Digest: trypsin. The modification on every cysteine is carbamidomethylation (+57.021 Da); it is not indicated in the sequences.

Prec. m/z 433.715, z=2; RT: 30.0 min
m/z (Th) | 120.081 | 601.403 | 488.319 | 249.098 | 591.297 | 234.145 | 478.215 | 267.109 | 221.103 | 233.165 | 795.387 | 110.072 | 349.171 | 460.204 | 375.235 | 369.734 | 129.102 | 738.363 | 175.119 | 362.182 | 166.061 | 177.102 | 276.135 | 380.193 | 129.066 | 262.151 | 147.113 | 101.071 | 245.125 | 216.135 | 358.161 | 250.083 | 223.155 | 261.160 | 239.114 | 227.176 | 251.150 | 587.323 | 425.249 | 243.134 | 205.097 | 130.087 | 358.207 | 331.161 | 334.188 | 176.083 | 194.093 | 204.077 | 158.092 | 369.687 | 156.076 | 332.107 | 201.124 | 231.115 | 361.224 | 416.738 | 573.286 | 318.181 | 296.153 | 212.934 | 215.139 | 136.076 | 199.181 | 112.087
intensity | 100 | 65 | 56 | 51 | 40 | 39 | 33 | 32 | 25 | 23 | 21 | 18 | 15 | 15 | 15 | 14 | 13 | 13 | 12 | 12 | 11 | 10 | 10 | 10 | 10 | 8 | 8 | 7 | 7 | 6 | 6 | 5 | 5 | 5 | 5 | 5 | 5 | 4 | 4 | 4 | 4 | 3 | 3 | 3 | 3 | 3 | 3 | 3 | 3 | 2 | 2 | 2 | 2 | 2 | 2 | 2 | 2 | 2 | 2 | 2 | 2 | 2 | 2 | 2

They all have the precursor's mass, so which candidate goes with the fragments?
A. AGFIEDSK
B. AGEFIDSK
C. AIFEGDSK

Best fit: A
b and y ions that find a matching peak: 11 for A, 7 for B and 4 for C.

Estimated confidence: 99%
Matched peaks: imm. F at 120.081, y5 at 591.297, y2 at 234.145, y4 at 478.215, FI-CO internal at 233.165, y7 at 795.387, y3 at 349.171, y4-H2O at 460.204, y1-H2O at 129.102, y6 at 738.363, GF-CO internal at 177.102, b3 at 276.135, b2 at 129.066, y1 at 147.113, a2 at 101.071, y2-H2O at 216.135, IED internal at 358.161, FI internal at 261.160, IE internal at 243.134, GF internal at 205.097, y1-NH3 at 130.087, y3-H2O at 331.161, y6++ at 369.687, EDS internal at 332.107, y5-H2O at 573.286, GFI internal at 318.181, y5++ at 296.153, IE-CO internal at 215.139